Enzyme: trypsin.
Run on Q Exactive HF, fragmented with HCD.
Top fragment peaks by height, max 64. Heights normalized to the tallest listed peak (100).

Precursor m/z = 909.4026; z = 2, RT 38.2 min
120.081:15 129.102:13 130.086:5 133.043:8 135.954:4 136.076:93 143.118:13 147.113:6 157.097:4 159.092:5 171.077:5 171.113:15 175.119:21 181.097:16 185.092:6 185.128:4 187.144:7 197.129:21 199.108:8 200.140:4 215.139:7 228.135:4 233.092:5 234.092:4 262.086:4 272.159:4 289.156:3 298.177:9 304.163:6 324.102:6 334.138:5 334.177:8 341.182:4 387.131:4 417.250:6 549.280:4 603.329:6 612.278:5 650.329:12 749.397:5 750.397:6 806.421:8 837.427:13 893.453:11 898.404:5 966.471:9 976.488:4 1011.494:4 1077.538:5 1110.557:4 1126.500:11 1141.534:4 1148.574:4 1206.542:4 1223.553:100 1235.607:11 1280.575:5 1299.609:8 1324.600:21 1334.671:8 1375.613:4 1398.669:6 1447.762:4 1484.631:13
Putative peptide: GLYC[+57.0215]TPC[+57.0215]ESFWLER
Assignment confidence: almost certain, 99%
Chemical formula: C81H116N20O24S2
Calculated mass: 1816.7913 Da
Bond coverage: 12 of 13
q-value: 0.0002
Measured neutral mass: 1816.791 Da
Order not fixed by the main ion series: G1-L2
Peaks accounted for: 175.119 -> y(1); 304.163 -> y(2); 417.250 -> y(3); 603.329 -> y(4); 750.397 -> y(5); 837.427 -> y(6); 966.471 -> y(7); 1126.500 -> y(8); 1223.553 -> y(9); 612.278 -> y(9)++; 1324.600 -> y(10); 1484.631 -> y(11); 171.113 -> b(2); 334.177 -> b(3); 143.118 -> a(2); 181.097 -> internal TP-H2O; 199.108 -> internal TP; 234.092 -> internal C[+57.0215]T-CO; 262.086 -> internal C[+57.0215]T; 324.102 -> internal YC[+57.0215]; 120.081 -> immonium F; 133.043 -> immonium C(cam); 136.076 -> immonium Y; 159.092 -> immonium W